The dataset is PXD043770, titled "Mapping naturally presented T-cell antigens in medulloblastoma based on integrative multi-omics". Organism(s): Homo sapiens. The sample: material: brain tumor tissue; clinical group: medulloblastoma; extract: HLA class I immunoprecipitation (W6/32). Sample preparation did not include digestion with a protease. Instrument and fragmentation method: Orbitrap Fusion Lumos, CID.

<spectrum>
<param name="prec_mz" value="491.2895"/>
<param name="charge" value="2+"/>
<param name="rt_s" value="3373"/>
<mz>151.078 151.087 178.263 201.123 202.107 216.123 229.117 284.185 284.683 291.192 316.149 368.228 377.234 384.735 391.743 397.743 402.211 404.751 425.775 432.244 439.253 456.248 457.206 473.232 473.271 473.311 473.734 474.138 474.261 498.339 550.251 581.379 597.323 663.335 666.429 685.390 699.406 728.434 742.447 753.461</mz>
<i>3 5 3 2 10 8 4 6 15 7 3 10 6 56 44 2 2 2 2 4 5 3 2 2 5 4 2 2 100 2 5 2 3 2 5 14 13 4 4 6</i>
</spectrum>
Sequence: VESPAIPRI - 0.90
Molecular formula: C44H76N12O13; Theoretical neutral mass: 980.5655 Da; Error: -1.1 ppm; Matched intensity: 11%; Bond coverage: 4 of 8; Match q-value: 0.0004; Protein match: Ankyrin-1 (ANK1, P16157); Residues: 854-862; Organism: Homo sapiens
Peak assignments: 498.339 y4, 666.429 y6 +PA, 753.461 y7 +S, 377.234 y7^2, 229.117 b2 +VE, 316.149 b3 +S, 597.323 b6 +PAI, 368.228 y3-NH3, 201.123 a2